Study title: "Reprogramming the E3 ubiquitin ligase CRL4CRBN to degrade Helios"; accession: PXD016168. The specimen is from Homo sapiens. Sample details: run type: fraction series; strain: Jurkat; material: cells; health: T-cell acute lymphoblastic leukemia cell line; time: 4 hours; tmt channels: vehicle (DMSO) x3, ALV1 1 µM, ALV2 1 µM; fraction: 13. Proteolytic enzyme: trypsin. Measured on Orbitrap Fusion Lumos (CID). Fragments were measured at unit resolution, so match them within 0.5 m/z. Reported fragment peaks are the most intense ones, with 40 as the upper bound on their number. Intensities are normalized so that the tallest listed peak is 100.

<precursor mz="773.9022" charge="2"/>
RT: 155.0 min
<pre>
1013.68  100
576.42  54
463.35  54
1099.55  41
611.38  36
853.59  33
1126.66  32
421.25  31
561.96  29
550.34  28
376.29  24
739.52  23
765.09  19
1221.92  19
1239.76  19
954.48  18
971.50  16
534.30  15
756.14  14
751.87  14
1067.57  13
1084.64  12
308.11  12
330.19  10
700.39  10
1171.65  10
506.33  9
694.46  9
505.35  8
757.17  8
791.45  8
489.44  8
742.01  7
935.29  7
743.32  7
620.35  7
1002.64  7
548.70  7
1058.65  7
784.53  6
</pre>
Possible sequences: {"FC[+57.0215]LIC[+57.0215]NYLSK[+229.1629]": "firm, 99%"}
Calculated mass: 1545.7886 Da; Intensity explained: 71%; Cleavages seen: 9 of 9; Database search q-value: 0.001; Taxon: Homo sapiens; Observed mass: 1545.790 Da; Residues whose order the peaks leave open: none
Ion assignments: 308.11 = b2, 376.29 = y1, 421.25 = b3, 463.35 = y2, 506.33 = a4, 534.30 = b4, 576.42 = y3, 611.38 = y8-H2O++, 620.35 = y8++, 694.46 = b5, 700.39 = y9++, 739.52 = y4, 765.09 = precursor-H2O++, 791.45 = b6-NH3, 853.59 = y5, 954.48 = b7-NH3, 971.50 = b7, 1013.68 = y6, 1067.57 = b8-NH3, 1084.64 = b8, 1126.66 = y7, 1171.65 = b9, 1239.76 = y8